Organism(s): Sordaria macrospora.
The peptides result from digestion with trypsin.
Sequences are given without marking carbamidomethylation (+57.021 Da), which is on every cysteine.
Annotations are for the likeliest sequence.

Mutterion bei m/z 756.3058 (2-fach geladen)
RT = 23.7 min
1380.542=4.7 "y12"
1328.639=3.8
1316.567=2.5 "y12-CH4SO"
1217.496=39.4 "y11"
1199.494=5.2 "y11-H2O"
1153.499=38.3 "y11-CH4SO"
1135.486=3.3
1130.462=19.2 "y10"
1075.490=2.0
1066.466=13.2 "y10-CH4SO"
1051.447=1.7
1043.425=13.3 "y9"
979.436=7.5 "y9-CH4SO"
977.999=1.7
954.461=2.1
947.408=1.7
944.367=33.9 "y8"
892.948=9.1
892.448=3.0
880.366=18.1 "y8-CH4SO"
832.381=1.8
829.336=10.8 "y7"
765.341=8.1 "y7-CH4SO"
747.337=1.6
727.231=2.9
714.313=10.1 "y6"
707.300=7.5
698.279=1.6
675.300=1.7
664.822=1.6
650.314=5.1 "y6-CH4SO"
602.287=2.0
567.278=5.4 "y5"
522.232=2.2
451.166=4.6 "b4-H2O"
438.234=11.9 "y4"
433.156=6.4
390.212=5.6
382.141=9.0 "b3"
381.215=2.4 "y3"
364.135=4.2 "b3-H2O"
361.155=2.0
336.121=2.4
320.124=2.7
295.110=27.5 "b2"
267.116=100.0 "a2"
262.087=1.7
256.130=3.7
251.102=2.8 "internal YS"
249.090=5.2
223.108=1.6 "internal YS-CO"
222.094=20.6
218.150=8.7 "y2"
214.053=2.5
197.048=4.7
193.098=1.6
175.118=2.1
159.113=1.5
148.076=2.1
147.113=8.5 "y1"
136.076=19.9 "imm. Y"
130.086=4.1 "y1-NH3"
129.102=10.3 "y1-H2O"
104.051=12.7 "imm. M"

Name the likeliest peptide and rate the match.
MYSSVDDM(ox)EGYAK - firm

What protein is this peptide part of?
beta-galactosidase (SMACR_06980, A0A8S8ZLJ7), residues 489 to 501.

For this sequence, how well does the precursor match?
Using the theoretical m/z of 756.3051, one obtains an error of +1.0 ppm.

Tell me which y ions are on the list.
y1, y2, y3, y4, y5, y6, y7, y8, y9, y10, y11 and y12.